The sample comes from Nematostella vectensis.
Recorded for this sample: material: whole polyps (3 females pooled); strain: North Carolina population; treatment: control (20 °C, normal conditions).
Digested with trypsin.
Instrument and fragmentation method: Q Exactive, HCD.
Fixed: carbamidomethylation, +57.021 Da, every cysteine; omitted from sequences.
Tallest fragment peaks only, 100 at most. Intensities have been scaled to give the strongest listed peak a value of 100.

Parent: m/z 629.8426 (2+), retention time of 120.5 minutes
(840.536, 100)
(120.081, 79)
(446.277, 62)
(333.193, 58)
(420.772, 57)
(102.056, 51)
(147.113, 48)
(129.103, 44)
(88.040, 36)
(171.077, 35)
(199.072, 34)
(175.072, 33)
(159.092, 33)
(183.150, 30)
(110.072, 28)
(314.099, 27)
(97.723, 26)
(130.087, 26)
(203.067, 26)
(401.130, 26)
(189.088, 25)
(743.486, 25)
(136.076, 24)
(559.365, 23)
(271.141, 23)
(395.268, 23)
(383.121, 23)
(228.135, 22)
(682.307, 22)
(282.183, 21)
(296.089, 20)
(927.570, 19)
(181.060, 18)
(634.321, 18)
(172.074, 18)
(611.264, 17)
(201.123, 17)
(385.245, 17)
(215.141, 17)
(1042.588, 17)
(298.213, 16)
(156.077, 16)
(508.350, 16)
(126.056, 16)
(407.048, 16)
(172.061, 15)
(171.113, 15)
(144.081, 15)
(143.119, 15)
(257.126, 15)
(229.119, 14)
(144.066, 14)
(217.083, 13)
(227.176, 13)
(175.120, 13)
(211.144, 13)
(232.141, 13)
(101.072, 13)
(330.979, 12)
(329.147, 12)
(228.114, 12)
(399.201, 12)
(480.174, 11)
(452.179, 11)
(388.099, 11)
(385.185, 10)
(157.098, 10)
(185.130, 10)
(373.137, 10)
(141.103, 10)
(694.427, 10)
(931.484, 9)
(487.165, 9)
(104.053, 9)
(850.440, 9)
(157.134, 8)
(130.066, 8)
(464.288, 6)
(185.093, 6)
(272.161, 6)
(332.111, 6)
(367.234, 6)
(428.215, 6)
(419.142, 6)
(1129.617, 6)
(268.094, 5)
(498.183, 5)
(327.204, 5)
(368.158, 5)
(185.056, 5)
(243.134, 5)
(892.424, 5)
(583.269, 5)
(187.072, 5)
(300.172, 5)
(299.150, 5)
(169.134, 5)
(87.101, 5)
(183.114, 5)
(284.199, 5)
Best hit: ESDSPLAILWK
ID confidence: very high
Competing matches: -
PTMs: none
Chemical formula: C58H91N13O18
Theoretical neutral mass: 1257.6605 Da
Explained intensity: 47%
Protein: EXPERA domain-containing protein (NEMVEDRAFT_v1g134340, A7SVP9)
Residues: 36-46
Species: Nematostella vectensis
Precursor neutral mass: 1257.671 Da
Fragment annotation: {"y1": 147.113, "y2": 333.193, "y3": 446.277, "y4": 559.365, "y6": 743.486, "y7": 840.536, "y7++": 420.772, "y8": 927.570, "y8++": 464.288, "y9": 1042.588, "b2": 217.083, "b3": 332.111, "b4": 419.142, "y1-H2O": 129.103, "y1-NH3": 130.087, "b2-H2O": 199.072, "b3-H2O": 314.099, "b4-H2O": 401.130, "b5-H2O": 498.183, "b6-H2O": 611.264, "b7-H2O": 682.307, "a1": 102.056, "a2": 189.088, "int PLA": 282.183, "int LAI": 298.213, "int PLAI": 395.268, "int PLAIL": 508.350, "int PLAILW": 694.427, "immonium D": 88.040, "immonium W": 159.092}